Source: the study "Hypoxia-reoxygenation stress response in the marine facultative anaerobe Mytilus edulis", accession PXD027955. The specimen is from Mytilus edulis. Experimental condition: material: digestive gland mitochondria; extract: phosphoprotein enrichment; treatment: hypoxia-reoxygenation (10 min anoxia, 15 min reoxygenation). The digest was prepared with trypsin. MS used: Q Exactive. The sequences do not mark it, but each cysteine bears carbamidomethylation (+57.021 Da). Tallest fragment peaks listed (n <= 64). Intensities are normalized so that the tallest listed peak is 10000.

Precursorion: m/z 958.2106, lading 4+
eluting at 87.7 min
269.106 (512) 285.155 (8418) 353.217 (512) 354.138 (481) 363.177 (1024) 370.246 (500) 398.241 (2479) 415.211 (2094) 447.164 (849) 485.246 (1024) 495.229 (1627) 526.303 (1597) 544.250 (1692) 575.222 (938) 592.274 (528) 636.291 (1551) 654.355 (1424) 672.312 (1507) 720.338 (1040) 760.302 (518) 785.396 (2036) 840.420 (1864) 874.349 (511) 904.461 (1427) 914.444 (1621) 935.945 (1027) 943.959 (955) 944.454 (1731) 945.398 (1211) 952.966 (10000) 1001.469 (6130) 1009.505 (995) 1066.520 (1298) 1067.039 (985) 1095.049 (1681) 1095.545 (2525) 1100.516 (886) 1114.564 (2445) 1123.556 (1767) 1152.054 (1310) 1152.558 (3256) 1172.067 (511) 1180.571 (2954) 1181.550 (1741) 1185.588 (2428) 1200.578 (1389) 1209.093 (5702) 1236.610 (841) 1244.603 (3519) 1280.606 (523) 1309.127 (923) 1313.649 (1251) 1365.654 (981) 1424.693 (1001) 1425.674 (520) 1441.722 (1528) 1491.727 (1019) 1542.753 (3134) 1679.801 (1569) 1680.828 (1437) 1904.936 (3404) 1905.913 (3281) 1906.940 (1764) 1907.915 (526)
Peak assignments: 415.211: y3; 544.250: y4; 672.312: y5; 785.396: y6; 914.444: y7; 1001.469: y8; 1114.564: y9; 1185.588: y10; 1313.649: y11; 1441.722: y12; 1542.753: y13; 1679.801: y14; 840.420: y14²⁺; 1904.936: y16; 952.966: y16²⁺; 1009.505: y17²⁺; 1066.520: y19²⁺; 1095.049: y20²⁺; 1123.556: y21²⁺; 1152.054: y22²⁺; 1180.571: y23²⁺; 1209.093: y24²⁺; 1244.603: y25²⁺; 1365.654: y29²⁺; 285.155: b3; 398.241: b4; 526.303: b5; 654.355: b6; 1100.516: b10; 1424.693: y12-NH3; 943.959: y16-H2O²⁺; 944.454: y16-NH3²⁺; 1172.067: y23-NH3²⁺; 1200.578: y24-NH3²⁺; 370.246: a4; 269.106: internal HM; 363.177: internal PQH; 447.164: internal QNM[+15.9949]G; 495.229: internal QHTQ; 720.338: internal PQHTQQ; 1095.545: y20²⁺ 13C; 1152.558: y22²⁺ 13C
Best candidate: ANVIQQNM[+15.9949]GQGGGAAGGGGGGGLPQHTQQAISELQEHMK
Reliability: 99%
PTMs: oxidation on M8
Monoisotopic mass: 3828.8020 Da
Matched intensity: 80%
Bonds covered: 26 of 38
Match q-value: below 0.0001
Measured neutral mass: 3828.813 Da
Residues whose order the peaks leave open: A1-V3, N7-Q10, G11-A14, P24-Q25, H37-K39